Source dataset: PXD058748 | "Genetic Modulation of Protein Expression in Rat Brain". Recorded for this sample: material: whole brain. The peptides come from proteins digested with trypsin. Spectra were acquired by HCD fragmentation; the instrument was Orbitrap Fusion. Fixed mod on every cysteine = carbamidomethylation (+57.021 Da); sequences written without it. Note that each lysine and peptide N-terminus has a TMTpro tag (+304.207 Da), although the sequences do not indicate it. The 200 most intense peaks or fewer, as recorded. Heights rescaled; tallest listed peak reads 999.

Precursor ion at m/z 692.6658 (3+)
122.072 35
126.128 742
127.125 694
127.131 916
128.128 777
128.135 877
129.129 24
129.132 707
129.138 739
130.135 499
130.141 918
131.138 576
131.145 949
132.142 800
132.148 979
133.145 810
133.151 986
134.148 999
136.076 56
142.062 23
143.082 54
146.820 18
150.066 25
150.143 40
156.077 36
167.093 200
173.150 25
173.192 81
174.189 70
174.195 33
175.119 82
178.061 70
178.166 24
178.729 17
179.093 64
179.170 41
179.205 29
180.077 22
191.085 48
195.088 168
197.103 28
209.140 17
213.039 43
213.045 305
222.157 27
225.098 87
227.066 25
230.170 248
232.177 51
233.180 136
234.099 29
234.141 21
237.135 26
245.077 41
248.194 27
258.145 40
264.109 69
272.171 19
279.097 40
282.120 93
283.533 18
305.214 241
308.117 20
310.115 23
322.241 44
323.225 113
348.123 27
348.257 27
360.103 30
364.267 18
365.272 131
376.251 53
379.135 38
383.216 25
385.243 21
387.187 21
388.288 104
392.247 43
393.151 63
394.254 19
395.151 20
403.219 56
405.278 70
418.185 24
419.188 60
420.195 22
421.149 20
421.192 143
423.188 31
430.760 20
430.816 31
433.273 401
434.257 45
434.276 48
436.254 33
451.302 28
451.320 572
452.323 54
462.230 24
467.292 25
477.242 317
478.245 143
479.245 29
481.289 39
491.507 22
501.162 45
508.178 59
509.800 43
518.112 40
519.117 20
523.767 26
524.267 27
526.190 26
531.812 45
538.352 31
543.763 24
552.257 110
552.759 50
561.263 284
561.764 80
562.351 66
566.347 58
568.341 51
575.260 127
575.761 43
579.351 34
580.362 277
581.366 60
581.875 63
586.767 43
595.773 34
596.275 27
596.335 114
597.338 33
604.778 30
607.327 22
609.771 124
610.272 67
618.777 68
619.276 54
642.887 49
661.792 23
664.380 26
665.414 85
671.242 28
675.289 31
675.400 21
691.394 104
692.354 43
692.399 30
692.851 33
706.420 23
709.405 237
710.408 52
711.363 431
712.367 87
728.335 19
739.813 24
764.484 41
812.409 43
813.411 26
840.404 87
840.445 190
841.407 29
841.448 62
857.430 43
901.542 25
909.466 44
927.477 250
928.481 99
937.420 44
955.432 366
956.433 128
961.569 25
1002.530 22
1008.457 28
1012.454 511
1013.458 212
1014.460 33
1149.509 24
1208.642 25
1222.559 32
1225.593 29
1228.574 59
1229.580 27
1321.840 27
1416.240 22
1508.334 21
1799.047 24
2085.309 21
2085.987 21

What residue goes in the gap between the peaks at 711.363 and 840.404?
The difference is 129.041, which corresponds to glutamate (E), residue mass 129.043.

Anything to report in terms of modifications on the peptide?
Negative.

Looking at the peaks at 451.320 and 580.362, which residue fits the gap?
The residue mass of glutamate (E) is 129.043, which matches the gap of 129.042.

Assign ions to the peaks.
[(126.128, "reporter ion"), (127.125, "reporter ion"), (127.131, "reporter ion"), (128.128, "reporter ion"), (128.135, "reporter ion"), (129.129, "reporter ion"), (129.132, "reporter ion"), (129.138, "reporter ion"), (130.135, "reporter ion"), (130.141, "reporter ion"), (131.138, "reporter ion"), (131.145, "reporter ion"), (132.142, "reporter ion"), (132.148, "reporter ion"), (133.145, "reporter ion"), (133.151, "reporter ion"), (134.148, "reporter ion"), (136.076, "imm Y"), (167.093, "internal-GH-CO"), (195.088, "internal-GH"), (197.103, "internal-HS-CO"), (225.098, "internal-HS"), (227.066, "internal-DE-H2O"), (245.077, "internal-DE"), (264.109, "internal-GHS-H2O"), (279.097, "internal-YD"), (282.120, "internal-GHS"), (305.214, "intact tag"), (310.115, "internal-DGH"), (348.123, "internal-SME"), (360.103, "internal-DED"), (405.278, "a1+"), (433.273, "b1+"), (434.276, "b1+ iso1"), (451.320, "y1+"), (452.323, "y1+ iso1"), (523.767, "y6-H2O++"), (524.267, "y6-H2O++ iso1"), (562.351, "y2-H2O+"), (568.341, "a2+"), (575.260, "b7++"), (575.761, "b7++ iso1"), (580.362, "y2+"), (581.366, "y2+ iso1"), (596.335, "b2+"), (597.338, "b2+ iso1"), (609.771, "b8-H2O++"), (610.272, "b8-H2O++ iso1"), (618.777, "b8++"), (619.276, "b8++ iso1"), (675.289, "b9-H2O++"), (691.394, "y3-H2O+"), (692.399, "y3-H2O+ iso1"), (709.405, "y3+"), (710.408, "y3+ iso1"), (711.363, "b3+"), (712.367, "b3+ iso1"), (739.813, "b10-H2O++"), (812.409, "a4+"), (813.411, "a4+ iso1"), (840.404, "b4+"), (840.445, "y4+"), (841.407, "b4+ iso1"), (841.448, "y4+ iso1"), (909.466, "y5-H2O+"), (927.477, "y5+"), (928.481, "y5+ iso1"), (937.420, "b5-H2O+"), (955.432, "b5+"), (956.433, "b5+ iso1"), (1012.454, "b6+"), (1013.458, "b6+ iso1"), (1014.460, "b6+ iso2"), (1149.509, "b7+")]

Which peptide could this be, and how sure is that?
QYDEDGHSMEEK
Conf.: almost certain, 99%

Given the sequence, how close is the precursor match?
Calculation gives m/z 692.6660, hence an error of -0.3 ppm.

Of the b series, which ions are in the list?
b1, b2, b3, b4, b5, b6, b7 and b8.

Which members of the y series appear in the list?
y1, y2, y3, y4 and y5.